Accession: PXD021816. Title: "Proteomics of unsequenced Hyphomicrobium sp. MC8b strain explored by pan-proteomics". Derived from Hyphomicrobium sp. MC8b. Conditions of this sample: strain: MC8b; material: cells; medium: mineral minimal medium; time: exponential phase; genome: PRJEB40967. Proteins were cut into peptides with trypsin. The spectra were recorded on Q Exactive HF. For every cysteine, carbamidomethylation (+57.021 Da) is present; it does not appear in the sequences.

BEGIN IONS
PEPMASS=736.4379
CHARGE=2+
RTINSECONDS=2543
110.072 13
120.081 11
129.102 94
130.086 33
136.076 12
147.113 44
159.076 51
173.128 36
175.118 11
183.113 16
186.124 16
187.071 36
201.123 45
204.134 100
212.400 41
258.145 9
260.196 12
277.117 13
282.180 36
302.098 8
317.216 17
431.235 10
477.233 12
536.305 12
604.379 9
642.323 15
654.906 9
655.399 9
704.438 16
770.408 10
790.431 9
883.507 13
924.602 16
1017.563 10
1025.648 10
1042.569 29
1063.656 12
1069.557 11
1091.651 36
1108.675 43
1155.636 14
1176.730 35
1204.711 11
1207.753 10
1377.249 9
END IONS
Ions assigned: 129.102 = y1-H2O, 130.086 = y1-NH3, 147.113 = y1, 173.128 = a2, 183.113 = b2-H2O, 186.124 = y2-H2O, 201.123 = b2, 204.134 = y2, 282.180 = b3-H2O, 317.216 = y3, 704.438 = parent-CH4SO++, 924.602 = y9, 1025.648 = y10, 1042.569 = b10, 1091.651 = b11-CH4SO, 1108.675 = y11-CH4SO, 1207.753 = y12-CH4SO
Suggested sequence: VTVM(+15.99)TARPGILIGK
Confidence in the match: 99%
Chemical formula: C65H118N18O18S | Precursor mass error: +1.4 ppm | Matched intensity: 58% | Cleavages seen: 7 of 13 | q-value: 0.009 | Observed mass: 1470.861 Da